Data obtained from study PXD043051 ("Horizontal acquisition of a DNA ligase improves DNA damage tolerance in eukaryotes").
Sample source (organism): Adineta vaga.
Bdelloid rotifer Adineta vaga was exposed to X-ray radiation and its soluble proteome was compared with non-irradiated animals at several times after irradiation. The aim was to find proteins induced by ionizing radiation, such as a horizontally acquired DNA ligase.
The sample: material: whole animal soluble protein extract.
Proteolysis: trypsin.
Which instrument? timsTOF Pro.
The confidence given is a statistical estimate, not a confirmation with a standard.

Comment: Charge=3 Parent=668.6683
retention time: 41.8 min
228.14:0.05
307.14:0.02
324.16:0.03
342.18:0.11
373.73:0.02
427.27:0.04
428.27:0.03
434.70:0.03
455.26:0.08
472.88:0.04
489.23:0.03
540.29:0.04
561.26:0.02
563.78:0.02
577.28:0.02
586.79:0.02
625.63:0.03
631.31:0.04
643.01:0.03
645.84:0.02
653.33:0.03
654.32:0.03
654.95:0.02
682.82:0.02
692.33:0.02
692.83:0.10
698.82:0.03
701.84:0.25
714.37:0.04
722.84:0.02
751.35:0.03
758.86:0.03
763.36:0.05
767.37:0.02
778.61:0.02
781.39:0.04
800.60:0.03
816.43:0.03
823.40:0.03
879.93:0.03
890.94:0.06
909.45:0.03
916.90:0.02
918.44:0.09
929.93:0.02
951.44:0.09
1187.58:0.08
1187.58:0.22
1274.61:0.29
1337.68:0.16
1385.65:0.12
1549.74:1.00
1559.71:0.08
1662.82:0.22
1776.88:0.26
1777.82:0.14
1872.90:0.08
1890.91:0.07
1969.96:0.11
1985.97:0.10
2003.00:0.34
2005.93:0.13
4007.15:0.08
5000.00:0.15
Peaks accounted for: 653.33: y5, 781.39: y6, 918.44: y7, 1187.58: y10, 1274.61: y11, 701.84: y12(2+), 1549.74: y13, 1662.82: y14, 1776.88: y15, 1890.91: y16, 228.14: b2, 342.18: b3, 455.26: b4, 1385.65: y12-NH3, 692.83: y12-H2O(2+), 823.40: y14-NH3(2+), 879.93: y15-H2O(2+), 1872.90: y16-H2O, 324.16: b3-H2O
Likeliest peptide: LNNIFQSPTAHQSVYER
Assignment confidence: 0.99
Modified residues: none; Formula: C88H134N26O28; Precursor mass error: -1.5 ppm; Explained intensity: 53%; Backbone bonds with an ion: 10 of 16; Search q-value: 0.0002; Order taken from the database: P8-A10, S13-R17